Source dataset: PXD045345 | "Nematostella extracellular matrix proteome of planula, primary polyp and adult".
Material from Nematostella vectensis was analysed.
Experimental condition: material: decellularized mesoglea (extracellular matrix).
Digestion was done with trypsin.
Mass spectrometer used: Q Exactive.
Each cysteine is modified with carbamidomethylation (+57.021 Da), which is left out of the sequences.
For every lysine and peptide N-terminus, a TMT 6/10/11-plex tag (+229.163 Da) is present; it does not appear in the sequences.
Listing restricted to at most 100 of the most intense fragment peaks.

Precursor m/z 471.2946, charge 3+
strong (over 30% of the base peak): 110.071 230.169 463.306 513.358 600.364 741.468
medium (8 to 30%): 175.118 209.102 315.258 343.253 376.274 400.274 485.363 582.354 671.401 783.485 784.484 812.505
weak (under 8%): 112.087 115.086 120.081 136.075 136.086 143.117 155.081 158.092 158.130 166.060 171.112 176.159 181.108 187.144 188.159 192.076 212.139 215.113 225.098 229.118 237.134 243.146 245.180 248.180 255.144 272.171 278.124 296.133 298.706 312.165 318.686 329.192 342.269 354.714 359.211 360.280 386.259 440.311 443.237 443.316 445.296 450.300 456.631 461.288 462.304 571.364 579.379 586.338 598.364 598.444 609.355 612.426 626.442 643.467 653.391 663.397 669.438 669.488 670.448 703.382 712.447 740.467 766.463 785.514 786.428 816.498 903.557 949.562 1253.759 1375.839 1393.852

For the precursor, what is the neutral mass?
(m/z − 1.00728) × 3 = 1410.862 Da.

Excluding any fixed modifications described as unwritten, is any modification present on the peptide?
Yes. Mods: deamidation on N5.

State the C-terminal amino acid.
K (lysine).

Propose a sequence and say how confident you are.
IGIIN[Deamidated]AHSK [very strong, 99%]

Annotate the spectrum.
376.274 (y1); 463.306 (y2); 600.364 (y3); 671.401 (y4); 786.428 (y5); 343.253 (b1); 400.274 (b2); 513.358 (b3); 626.442 (b4); 741.468 (b5); 812.505 (b6); 949.562 (b7); 445.296 (y2-H2O); 582.354 (y3-H2O); 653.391 (y4-H2O); 315.258 (a1); 485.363 (a3); 598.444 (a4); 143.117 (internal GI-CO); 171.112 (internal GI); 181.108 (internal AH-CO); 209.102 (internal AH); 225.098 (internal HS); 229.118 (internal IN[Deamidated]); 278.124 (internal AHS-H2O); 296.133 (internal AHS); 110.071 (imm. H); 230.169 (intact tag)

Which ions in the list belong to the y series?
y1, y2, y3, y4 and y5.

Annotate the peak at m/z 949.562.
The ion at m/z 949.562 is b7, corresponding to the first 7 residues (IGIINAH), charge 1+.

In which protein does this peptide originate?
Lethal giant larvae homologue 2 domain-containing protein (NEMVEDRAFT_v1g85009, A7RKR7), residues 837 to 845.

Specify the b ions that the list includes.
b1, b2, b3, b4, b5, b6 and b7.